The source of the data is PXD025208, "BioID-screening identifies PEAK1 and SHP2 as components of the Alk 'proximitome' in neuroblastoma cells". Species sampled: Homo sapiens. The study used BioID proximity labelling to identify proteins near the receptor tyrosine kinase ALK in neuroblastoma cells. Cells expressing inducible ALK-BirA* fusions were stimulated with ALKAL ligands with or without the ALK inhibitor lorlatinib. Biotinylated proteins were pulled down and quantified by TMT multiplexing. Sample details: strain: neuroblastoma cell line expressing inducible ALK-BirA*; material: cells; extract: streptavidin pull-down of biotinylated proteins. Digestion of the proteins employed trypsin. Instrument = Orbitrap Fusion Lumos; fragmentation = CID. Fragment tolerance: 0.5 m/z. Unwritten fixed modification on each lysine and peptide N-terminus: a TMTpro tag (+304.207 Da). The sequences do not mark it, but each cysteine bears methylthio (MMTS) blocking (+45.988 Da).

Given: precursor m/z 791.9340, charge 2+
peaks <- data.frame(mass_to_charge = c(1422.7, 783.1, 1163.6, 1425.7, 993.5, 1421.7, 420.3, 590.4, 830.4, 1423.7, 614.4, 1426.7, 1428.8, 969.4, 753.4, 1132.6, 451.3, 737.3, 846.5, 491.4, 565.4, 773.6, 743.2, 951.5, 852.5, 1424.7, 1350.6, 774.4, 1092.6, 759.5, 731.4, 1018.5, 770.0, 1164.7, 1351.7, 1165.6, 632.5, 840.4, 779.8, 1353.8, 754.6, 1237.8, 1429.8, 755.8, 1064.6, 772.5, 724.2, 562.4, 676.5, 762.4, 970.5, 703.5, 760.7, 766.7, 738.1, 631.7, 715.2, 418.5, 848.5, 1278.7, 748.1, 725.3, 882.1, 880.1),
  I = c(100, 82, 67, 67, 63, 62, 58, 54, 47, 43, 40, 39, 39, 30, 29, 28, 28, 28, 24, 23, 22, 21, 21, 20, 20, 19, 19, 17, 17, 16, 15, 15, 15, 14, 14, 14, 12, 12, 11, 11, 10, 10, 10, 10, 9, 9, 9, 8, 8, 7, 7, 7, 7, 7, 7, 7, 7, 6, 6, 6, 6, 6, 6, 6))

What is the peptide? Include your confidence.
DAVYSEYK, almost certain

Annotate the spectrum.
783.1	parent-H2O++
1163.6	y7+
993.5	y5+
420.3	b1+
590.4	b3+
830.4	y4+
614.4	y2+
969.4	b6+
753.4	b4+
1132.6	b7+
451.3	y1+
491.4	b2+
951.5	b6-H2O+
1092.6	y6+
1164.7	y7+ 13C
840.4	b5+
754.6	b4+ 13C
562.4	a3+
970.5	b6+ 13C

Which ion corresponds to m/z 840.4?
The annotation at m/z 840.4 is b5+, which stands for the first 5 residues (DAVYS), charge 1+.